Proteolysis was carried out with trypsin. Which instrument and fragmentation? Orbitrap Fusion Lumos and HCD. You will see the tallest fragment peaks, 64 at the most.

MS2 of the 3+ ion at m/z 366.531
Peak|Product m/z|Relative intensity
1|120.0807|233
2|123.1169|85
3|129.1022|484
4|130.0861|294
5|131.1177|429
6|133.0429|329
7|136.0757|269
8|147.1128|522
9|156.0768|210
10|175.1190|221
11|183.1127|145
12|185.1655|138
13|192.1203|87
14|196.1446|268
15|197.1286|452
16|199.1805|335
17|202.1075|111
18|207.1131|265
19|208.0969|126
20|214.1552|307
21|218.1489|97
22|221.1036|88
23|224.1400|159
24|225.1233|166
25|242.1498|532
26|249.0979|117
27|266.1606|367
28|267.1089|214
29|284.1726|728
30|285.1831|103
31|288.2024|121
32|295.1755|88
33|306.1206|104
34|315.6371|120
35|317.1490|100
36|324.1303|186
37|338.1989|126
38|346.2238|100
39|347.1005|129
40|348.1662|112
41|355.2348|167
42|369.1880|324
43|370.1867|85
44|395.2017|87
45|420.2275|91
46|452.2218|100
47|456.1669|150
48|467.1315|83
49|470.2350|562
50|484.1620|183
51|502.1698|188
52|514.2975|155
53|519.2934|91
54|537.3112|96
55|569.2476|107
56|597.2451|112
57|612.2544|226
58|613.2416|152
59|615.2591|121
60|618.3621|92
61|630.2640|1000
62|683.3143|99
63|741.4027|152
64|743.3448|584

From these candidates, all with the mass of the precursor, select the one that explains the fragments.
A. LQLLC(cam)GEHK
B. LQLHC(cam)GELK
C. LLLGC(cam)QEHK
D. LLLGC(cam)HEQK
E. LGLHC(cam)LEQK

A. Series b and y, matched ions: 9 for A, 4 for B, 3 for C, 1 for D and 1 for E.

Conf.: 99%
Fragment annotation: 147.1128 (y1), 284.1726 (y2), 207.1131 (y3++), 470.2350 (y4), 630.2640 (y5), 315.6371 (y5++), 743.3448 (y6), 242.1498 (b2), 355.2348 (b3), 129.1022 (y1-H2O), 130.0861 (y1-NH3), 266.1606 (y2-H2O), 395.2017 (y3-H2O), 452.2218 (y4-H2O), 612.2544 (y5-H2O), 613.2416 (y5-NH3), 224.1400 (b2-H2O), 225.1233 (b2-NH3), 214.1552 (a2), 249.0979 (internal-EH-H2O), 267.1089 (internal-EH), 306.1206 (internal-GEH-H2O), 324.1303 (internal-GEH), 347.1005 (internal-C(cam)GE), 484.1620 (internal-C(cam)GEH), 133.0429 (imm(C(cam)))